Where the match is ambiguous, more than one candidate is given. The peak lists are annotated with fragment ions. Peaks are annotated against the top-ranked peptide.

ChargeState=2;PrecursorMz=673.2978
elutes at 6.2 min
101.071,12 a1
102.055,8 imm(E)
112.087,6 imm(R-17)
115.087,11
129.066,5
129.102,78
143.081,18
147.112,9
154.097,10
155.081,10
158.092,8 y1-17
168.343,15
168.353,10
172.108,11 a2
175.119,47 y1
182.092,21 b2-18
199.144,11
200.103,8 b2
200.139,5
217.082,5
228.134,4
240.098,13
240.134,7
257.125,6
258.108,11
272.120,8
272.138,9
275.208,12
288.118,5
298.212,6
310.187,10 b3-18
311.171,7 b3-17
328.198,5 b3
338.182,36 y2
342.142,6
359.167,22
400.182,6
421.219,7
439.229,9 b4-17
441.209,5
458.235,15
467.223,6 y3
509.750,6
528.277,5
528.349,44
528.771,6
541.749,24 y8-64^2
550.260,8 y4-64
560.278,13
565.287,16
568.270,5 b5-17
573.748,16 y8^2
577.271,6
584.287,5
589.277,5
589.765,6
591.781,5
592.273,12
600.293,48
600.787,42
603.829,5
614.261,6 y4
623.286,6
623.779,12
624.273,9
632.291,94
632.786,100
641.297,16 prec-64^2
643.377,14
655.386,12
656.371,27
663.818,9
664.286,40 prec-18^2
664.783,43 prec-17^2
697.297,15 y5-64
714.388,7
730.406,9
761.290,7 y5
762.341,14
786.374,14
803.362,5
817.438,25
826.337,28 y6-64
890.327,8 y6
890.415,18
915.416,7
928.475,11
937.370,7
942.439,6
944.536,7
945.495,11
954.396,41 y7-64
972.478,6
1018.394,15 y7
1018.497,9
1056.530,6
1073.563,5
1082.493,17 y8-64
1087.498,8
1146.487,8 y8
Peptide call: QAKQEM(ox)M(ox)EYR
Confidence: 99%
Close rivals: none in contention
Formula: C54H88N16O20S2 | Precursor mass error: +0.6 ppm | Explained intensity: 33% | Bond coverage: 8 of 9 | From protein: Desmin (DES, P17661) | Position in protein: 316-325 | Measured neutral mass: 1344.581 Da

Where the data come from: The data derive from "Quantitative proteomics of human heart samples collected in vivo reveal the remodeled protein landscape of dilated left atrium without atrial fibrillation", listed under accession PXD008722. Sample from Homo sapiens. Conditions of this sample: material: right atrium biopsy; clinical group: mitral valve regurgitation; fraction: 2. Digested with trypsin. Instrument: Q Exactive, HCD.